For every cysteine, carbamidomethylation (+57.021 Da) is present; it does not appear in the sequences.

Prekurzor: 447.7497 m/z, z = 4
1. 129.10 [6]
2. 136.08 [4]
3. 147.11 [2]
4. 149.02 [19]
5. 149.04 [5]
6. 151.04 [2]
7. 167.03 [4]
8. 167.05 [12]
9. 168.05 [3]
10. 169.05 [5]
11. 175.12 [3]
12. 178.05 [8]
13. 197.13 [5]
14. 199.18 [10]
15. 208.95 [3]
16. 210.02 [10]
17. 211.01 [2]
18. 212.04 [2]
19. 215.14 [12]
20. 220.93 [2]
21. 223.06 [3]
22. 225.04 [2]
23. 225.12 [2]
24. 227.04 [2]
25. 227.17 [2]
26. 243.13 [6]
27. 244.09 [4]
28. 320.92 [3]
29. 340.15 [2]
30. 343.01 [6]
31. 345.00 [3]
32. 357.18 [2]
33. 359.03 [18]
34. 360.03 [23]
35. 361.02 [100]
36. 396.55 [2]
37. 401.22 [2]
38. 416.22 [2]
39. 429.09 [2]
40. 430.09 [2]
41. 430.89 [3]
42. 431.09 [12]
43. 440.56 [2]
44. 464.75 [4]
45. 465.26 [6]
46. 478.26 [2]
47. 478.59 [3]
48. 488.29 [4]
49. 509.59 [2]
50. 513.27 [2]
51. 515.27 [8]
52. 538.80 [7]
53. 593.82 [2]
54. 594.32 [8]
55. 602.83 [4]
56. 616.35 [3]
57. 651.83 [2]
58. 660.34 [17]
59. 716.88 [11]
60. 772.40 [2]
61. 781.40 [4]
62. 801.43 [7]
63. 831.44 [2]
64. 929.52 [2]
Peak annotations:
  660.34 y11(2+)
  716.88 y12(2+)
  199.18 a2
  594.32 y10-NH3(2+)
  801.43 y7
  538.80 y9(2+)
  465.26 y8(2+)
  781.40 y13(2+)
  488.29 y4
  602.83 y10(2+)
  175.12 y1
  478.59 y12(3+) 13C
  616.35 y5
  651.83 y11-NH3(2+)
  227.17 b2
  478.26 y12(3+)
  929.52 y8
  357.18 internal LDQ
  401.22 y7(2+)
  772.40 y13-H2O(2+)
  440.56 y11(3+)
Peptide: ILELDQFKGQQGQKR
Estimated confidence: 99%
Alternatives: none
Elemental formula: C78H130N24O24
Theoretical neutral mass: 1786.9690 Da
Precursor error: +0.4 ppm
Share of listed intensity explained: 24%
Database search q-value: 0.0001
From protein: X-ray repair cross-complementing protein 6 (XRCC6, P12956)
Residues: 116-130

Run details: Species in the dataset: Homo sapiens and Mus musculus. The protease used was trypsin. The instrument used was Q Exactive.